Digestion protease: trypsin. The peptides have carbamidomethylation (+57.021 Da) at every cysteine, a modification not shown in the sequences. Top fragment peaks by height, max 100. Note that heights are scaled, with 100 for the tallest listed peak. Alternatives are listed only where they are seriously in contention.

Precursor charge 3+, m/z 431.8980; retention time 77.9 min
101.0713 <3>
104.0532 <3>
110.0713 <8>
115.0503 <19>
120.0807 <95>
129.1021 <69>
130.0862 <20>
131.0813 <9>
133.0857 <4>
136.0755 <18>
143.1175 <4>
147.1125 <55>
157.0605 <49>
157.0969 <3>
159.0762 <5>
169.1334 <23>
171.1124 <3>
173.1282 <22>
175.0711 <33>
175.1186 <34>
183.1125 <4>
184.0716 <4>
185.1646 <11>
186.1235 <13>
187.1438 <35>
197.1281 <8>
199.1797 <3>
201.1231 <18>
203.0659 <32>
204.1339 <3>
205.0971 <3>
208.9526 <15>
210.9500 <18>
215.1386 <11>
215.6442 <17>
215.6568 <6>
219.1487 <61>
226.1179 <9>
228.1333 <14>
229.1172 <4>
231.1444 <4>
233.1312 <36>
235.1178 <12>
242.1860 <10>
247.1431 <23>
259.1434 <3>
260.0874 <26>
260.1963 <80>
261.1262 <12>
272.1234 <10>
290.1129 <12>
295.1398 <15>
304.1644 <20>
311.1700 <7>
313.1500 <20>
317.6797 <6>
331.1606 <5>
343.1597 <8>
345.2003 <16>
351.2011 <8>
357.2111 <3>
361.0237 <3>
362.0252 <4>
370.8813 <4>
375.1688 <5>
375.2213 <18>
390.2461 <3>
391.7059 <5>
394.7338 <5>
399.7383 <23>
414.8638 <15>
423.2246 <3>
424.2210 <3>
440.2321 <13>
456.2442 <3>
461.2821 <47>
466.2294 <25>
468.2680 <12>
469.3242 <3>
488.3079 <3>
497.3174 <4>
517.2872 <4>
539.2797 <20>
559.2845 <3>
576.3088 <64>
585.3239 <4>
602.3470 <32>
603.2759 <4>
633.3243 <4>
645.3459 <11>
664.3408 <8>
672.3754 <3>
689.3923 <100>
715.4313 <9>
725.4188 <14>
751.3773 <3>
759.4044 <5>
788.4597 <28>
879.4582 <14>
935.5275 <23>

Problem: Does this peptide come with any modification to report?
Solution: None to report.

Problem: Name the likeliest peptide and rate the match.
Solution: SDGVFVLDASKR
Match probability: 99%

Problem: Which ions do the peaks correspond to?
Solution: 120.0807 immonium F, 175.0711 a2, 175.1186 y1, 203.0659 b2, 231.1444 y4^2, 260.0874 b3, 272.1234 DGV internal, 304.1644 GVF internal, 345.2003 y6^2, 390.2461 y3, 394.7338 y7^2, 461.2821 y4, 468.2680 y8^2, 559.2845 y5-NH3, 576.3088 y5, 689.3923 y6, 788.4597 y7, 935.5275 y8

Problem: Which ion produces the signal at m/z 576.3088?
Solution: m/z 576.3088 is identified as y5, representing the last 5 residues (DASKR), charge 1+.

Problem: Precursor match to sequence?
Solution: The expected m/z is 431.8981, making the error -0.2 ppm.

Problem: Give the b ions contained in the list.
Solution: b2 and b3.